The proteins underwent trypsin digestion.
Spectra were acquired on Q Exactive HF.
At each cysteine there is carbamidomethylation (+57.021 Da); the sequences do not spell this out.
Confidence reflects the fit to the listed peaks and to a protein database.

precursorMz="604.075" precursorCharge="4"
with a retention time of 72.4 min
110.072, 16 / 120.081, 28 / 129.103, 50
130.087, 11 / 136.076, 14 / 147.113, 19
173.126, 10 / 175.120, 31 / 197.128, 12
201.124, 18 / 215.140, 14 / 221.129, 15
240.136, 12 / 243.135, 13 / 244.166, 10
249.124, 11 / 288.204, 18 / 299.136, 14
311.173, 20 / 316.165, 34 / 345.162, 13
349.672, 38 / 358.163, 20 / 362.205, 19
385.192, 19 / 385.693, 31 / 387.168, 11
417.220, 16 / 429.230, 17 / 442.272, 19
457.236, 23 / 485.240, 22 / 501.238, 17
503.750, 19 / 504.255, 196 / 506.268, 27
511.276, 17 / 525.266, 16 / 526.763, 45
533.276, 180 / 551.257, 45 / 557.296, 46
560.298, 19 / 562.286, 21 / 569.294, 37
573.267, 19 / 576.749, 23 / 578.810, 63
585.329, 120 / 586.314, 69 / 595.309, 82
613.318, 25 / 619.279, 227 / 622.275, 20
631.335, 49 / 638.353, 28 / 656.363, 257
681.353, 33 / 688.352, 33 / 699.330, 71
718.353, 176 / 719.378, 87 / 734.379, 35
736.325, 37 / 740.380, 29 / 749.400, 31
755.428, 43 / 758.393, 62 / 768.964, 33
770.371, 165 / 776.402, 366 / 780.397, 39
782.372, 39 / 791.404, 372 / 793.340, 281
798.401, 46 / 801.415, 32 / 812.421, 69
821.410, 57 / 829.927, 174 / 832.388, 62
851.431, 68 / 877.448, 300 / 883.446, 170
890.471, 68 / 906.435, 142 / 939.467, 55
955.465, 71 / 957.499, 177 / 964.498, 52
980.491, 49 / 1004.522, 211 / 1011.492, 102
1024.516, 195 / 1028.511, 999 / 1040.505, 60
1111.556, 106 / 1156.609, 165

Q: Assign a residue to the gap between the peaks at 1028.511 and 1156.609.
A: Gap of 128.098 observed, consistent with residue mass 128.095 for lysine (K).

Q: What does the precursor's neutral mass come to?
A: The neutral mass is 2412.271 Da, from (m/z − 1.00728) × 4.

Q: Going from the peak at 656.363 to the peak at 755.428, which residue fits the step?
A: The spacing comes out at 99.065. That corresponds to valine (V), residue mass 99.068.

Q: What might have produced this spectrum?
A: AKLEDVVGSGSTIKPVNVDSQNR
Confidence: almost certain, 99%
Not ruled out: none in contention

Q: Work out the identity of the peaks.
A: y9 (1028.51); b6 (656.36); y5 (619.28); y4 (504.26); y6 (718.35); y16++ (829.93); y10 (1156.61); b22-NH3++ (1111.56); y9-NH3 (1011.49); y22++++ (586.31); y10++ (578.81); y7 (832.39); y16-NH3++ (821.41); b10-NH3 (939.47); b5 (557.30); b7 (755.43); y15++ (801.42); y1 (175.12); y14-NH3++ (749.40); b6-H2O (638.35); y8-H2O++ (457.24); PVN internal (311.17); LED internal (358.16); b4 (442.27); PVNVD internal (525.27); y3 (417.22)